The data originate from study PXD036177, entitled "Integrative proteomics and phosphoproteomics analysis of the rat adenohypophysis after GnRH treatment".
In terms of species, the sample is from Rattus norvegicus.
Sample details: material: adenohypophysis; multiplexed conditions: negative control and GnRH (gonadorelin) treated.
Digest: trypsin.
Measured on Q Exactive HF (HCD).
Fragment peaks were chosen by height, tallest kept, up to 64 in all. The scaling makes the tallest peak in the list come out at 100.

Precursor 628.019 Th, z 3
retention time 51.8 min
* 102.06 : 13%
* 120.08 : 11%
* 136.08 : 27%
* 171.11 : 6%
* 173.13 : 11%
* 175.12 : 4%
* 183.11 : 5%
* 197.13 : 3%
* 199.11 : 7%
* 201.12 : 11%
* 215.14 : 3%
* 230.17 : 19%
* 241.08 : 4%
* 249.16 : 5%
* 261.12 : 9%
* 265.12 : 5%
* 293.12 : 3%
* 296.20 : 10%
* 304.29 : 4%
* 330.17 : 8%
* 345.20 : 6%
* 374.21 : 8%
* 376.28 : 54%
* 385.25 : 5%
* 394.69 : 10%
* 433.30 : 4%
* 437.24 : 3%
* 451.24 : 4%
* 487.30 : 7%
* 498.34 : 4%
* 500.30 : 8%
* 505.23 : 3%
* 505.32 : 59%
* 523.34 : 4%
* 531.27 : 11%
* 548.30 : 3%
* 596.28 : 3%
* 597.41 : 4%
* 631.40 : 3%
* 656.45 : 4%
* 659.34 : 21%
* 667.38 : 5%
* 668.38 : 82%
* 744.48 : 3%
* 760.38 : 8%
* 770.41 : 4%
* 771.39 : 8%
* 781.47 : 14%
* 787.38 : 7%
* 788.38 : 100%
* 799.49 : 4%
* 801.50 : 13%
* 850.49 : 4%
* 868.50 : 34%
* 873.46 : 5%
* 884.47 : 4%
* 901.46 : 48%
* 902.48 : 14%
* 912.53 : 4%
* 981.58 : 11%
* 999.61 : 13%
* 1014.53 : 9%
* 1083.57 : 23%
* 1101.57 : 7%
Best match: [TMT6plex]-DWQEIISLYEK[TMT6plex]
Probability correct: 0.99
Modified residues: a TMT 6/10/11-plex tag on the N-terminus and a TMT 6/10/11-plex tag on K11 | Molecular formula: C82[13C]8H138N16[15N]2O25 | Theoretical neutral mass: 1881.0290 Da | Explained intensity: 72% | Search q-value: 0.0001 | Order taken from the database: none
Fragment matches: 102.06 is Imm-E, 136.08 is Imm-Y, 173.13 is IS-CO internal, 183.11 is IS-H2O internal, 201.12 is IS internal, 230.17 is cleaved tag, 265.12 is YE-CO internal, 293.12 is YE internal, 345.20 is b1, 376.28 is y1, 487.30 is y2-H2O, 505.32 is y2, 531.27 is b2, 659.34 is b3, 667.38 is y9-H2O²⁺, 668.38 is y3, 760.38 is a4, 781.47 is y4, 788.38 is b4, 850.49 is y5-H2O, 868.50 is y5, 873.46 is a5, 901.46 is b5, 981.58 is y6, 1083.57 is b7-H2O, 1101.57 is b7